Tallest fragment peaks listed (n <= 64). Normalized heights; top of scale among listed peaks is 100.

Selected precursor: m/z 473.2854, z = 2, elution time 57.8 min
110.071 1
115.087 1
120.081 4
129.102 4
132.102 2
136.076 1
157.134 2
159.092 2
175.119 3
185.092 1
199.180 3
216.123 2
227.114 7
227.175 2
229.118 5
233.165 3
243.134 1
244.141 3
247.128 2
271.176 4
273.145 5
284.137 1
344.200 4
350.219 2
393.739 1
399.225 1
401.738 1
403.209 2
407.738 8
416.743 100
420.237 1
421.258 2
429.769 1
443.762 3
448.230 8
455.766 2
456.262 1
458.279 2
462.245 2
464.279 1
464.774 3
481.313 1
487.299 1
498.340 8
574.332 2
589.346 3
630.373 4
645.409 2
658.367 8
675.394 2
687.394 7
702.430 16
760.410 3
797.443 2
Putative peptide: SRGFPLRL
Conf.: 99%
Runners-up: none
Formula: C43H72N14O10
Calculated monoisotopic mass: 944.5556 Da
Protein's organism: Homo sapiens
Neutral mass: 944.556 Da
Ions assigned: 132.102 -> y1, 498.340 -> y4, 645.409 -> y5, 702.430 -> y6, 429.769 -> y7²⁺, 244.141 -> b2, 448.230 -> b4, 273.145 -> b5²⁺, 658.367 -> b6, 407.738 -> b7²⁺, 271.176 -> y2-NH3, 481.313 -> y4-NH3, 421.258 -> y7-NH3²⁺, 227.114 -> b2-NH3, 284.137 -> b3-NH3, 797.443 -> b7-NH3, 399.225 -> b7-NH3²⁺, 420.237 -> a4, 630.373 -> a6, 464.279 -> prec-H2O²⁺, 464.774 -> prec-NH3²⁺, 120.081 -> immonium F

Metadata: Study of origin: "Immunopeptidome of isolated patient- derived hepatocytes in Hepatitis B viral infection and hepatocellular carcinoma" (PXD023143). Species of origin: Homo sapiens. Sample conditions: extract: HLA-I bound peptides (immunoprecipitation). The spectra come from peptides that were not subjected to protease digestion. Fragmentation by HCD; spectra measured on Orbitrap Fusion Lumos.